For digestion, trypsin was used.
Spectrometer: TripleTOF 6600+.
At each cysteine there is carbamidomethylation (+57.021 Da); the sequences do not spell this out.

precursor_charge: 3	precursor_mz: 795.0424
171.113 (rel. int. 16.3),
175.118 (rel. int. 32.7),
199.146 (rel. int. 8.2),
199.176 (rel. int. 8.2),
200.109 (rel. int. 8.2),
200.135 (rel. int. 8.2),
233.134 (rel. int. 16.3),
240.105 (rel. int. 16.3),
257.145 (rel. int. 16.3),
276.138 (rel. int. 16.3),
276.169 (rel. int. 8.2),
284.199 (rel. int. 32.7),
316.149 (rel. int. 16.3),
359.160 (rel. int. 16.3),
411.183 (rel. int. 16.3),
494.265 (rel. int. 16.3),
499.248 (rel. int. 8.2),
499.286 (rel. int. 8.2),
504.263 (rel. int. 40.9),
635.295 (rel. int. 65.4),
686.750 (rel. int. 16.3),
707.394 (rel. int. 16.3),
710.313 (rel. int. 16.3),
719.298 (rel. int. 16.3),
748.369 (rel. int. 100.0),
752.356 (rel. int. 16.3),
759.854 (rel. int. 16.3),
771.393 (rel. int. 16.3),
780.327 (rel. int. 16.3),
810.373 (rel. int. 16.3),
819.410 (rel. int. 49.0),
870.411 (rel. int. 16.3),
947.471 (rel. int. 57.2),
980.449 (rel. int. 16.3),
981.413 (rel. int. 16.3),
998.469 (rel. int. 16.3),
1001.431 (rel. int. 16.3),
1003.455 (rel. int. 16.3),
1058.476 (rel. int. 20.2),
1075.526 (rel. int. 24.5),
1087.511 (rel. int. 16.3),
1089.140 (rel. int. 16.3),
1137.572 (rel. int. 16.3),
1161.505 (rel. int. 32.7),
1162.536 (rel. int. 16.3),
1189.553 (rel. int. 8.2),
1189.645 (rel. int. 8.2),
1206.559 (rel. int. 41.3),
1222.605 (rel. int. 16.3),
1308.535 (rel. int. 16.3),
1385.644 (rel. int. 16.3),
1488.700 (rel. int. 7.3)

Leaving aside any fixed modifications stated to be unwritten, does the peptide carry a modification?
The answer is no.

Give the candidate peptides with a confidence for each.
1. AVVEDGNGQQYFQQALMQSNR - very high

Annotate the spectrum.
171.113: b2, 175.118: y1, 635.295: y5, 748.369: y6, 819.410: y7, 870.411: b9, 947.471: y8, 980.449: b10-H2O, 981.413: b10-NH3, 998.469: b10, 1075.526: y9, 1161.505: b11, 1222.605: y10, 1385.644: y11

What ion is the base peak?
The peak at m/z 748.369 is y6: the last 6 residues (LMQSNR), charge 1+.